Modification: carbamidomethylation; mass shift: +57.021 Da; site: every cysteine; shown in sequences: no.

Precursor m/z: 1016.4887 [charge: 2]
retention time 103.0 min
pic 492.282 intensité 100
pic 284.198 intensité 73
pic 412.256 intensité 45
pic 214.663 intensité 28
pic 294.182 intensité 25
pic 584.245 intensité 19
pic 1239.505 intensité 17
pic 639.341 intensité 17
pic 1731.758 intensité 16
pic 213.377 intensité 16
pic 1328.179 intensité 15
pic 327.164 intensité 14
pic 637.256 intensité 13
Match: LK[+42.0106]QMFGNADMNTFPTFK - fairly confident or [+42.0106]-LKQMFGNADMNTFPTFK - doubtful
Molecular formula: C92H138N22O26S2
Theoretical neutral mass: 2030.9594 Da
Mass error: +1.7 ppm
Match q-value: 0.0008
Measured neutral mass: 2030.963 Da
Residues whose order the peaks leave open: L1-K2, M4-F13, P14-T15, F16-K17
Fragment matches (best match):
- b2, 284.198
- y2, 294.182
- b3, 412.256
- y4, 492.282
- y15-NH3, 1731.758

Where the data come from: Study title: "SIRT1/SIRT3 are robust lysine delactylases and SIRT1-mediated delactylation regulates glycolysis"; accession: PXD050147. The material is from Homo sapiens. Sample conditions: strain: HepG2; material: cells; health: hepatoblastoma; genotype: wild type; extract: lysine acetylation peptide enrichment (pan anti-Kac). The peptides result from digestion with trypsin. Acquisition: HCD on Q Exactive HF.